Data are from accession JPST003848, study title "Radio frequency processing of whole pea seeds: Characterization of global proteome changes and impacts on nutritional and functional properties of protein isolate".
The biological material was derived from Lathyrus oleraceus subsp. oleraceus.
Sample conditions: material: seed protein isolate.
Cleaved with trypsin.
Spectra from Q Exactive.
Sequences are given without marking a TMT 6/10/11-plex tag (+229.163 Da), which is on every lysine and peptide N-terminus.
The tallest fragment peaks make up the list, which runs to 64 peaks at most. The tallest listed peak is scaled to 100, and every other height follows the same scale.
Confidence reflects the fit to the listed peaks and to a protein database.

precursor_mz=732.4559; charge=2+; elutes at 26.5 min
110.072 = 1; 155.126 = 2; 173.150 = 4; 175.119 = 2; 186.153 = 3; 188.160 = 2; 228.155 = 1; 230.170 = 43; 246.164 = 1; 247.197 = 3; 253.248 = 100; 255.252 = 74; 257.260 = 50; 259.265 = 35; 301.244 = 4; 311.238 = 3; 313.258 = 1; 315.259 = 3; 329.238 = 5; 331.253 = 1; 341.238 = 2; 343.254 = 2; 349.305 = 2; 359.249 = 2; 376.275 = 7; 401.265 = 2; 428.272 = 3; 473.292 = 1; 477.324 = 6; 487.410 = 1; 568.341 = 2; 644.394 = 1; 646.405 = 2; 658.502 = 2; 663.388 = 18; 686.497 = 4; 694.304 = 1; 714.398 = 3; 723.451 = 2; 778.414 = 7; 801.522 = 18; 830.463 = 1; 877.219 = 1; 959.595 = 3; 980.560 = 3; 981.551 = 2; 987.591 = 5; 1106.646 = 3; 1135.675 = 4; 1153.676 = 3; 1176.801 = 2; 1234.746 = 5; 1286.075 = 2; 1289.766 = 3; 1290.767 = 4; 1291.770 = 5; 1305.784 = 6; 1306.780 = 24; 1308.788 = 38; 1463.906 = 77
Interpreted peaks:
- 376.28: y1
- 477.32: y2
- 663.39: y4
- 778.41: y5
- 1135.68: y6
- 568.34: y6²⁺
- 329.24: b1
- 686.50: b2
- 801.52: b3
- 987.59: b5
- 359.25: y1-NH3
- 301.24: a1
- 658.50: a2
- 959.60: a5
- 723.45: p-H2O²⁺
- 1463.91: p
- 230.17: tag ion
Peptide call: VKDGETK [very likely]
Mods: only the fixed ones
Elemental formula: C56[13C]12H117N12[15N]3O19
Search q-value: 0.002